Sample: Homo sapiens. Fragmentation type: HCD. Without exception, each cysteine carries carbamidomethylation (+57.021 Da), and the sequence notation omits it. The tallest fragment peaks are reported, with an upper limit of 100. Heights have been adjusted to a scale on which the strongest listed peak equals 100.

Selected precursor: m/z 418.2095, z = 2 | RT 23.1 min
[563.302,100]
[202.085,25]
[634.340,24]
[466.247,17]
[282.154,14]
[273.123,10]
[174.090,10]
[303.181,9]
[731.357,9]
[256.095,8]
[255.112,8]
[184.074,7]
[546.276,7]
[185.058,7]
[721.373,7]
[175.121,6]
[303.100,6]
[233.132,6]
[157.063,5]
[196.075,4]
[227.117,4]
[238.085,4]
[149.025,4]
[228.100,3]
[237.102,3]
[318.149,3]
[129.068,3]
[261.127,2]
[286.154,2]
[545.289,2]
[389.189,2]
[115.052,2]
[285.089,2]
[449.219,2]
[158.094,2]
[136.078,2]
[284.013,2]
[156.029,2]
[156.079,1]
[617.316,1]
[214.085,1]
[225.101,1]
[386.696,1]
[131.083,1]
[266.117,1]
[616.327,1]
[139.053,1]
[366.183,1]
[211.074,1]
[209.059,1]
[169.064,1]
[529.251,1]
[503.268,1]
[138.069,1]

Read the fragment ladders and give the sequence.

The precursor at m/z 418.2095 with charge 2+ has a neutral mass of 834.404 Da.

Starting from water plus a proton (19.018), the y series reads from the C-terminus:
y1 175.121: +156.103 = R
y ion 303.181: +128.060 = a gap (could be Q, or A + G, in either order)
y ion 466.247: +163.066 = Y
y ion 563.302: +97.055 = P
y ion 634.340: +71.038 = A
y ion 721.373: +87.033 = S
Final y -> MH+: 114.04 = N

b ladder, starting at 1.007 for a proton, read from the N-terminus:
b2 202.085: +201.078 = a gap (could be N + S, in either order)
b3 273.123: +71.038 = A

What the steps support is NSAPY{128.060}R; they leave the rest open.

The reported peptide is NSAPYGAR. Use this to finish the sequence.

- GA: calculated 128.059, observed 128.060
The whole peptide comes to 834.398 Da, against 834.404 measured.

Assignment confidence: very high
Ions assigned: [(129.068, "internal GA"), (136.078, "Y immonium"), (158.094, "y1-NH3+"), (174.090, "a2+"), (175.121, "y1+"), (184.074, "b2-H2O+"), (185.058, "b2-NH3+"), (202.085, "b2+"), (233.132, "internal PY-CO"), (255.112, "b3-H2O+"), (256.095, "b3-NH3+"), (261.127, "internal PY"), (273.123, "b3+"), (282.154, "y5++"), (286.154, "y3-NH3+"), (303.181, "y3+"), (318.149, "internal PYG"), (389.189, "internal APYG"), (449.219, "y4-NH3+"), (466.247, "y4+"), (546.276, "y5-NH3+"), (563.302, "y5+"), (617.316, "y6-NH3+"), (634.340, "y6+"), (721.373, "y7+")]